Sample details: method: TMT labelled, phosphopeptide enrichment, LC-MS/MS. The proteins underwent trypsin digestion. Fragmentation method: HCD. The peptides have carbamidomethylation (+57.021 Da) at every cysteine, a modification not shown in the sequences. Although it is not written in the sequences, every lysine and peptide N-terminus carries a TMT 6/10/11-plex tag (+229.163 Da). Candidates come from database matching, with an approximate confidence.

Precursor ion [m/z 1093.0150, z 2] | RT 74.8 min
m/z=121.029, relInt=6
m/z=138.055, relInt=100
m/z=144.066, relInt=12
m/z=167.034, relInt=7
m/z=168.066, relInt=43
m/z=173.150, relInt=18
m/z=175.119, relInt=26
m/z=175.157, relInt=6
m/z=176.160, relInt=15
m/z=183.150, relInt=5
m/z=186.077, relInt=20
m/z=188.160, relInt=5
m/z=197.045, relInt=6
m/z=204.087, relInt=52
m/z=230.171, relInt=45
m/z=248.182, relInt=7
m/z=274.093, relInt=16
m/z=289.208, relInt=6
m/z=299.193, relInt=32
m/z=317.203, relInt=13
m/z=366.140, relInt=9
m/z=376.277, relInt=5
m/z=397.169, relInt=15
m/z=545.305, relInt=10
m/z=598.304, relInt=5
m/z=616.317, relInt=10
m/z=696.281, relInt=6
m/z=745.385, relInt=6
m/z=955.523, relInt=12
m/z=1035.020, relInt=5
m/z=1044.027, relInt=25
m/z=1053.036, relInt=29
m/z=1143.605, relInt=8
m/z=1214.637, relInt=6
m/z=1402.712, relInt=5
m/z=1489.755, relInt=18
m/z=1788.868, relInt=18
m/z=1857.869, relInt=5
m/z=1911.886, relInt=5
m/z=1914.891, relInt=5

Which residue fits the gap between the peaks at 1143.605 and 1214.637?
Gap 71.032: alanine (A), residue mass 71.037.

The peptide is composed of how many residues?
The peptide has 18 residues.

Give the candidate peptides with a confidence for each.
S(ph)PSDSSTASTPIAEQIER
How sure: high

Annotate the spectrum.
175.12 y(1), 545.31 y(4), 745.39 y(6), 955.52 y(8), 1143.61 y(10), 1214.64 y(11), 1402.71 y(13), 1489.76 y(14), 1788.87 y(17), 397.17 b(1), 696.28 b(4), 598.30 b(4)-98, 1044.03 prec-98^2+, 230.17 cleaved tag

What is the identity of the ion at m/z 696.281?
m/z 696.281 = b(4); the first 4 residues (SPSD), charge 1+.

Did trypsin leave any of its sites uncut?
Missed cleavages: none.

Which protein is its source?
Drebrin (Dbn1, Q9QXS6), residues 385 to 402.

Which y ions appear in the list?
y1, y4, y6, y8, y10, y11, y13, y14 and y17.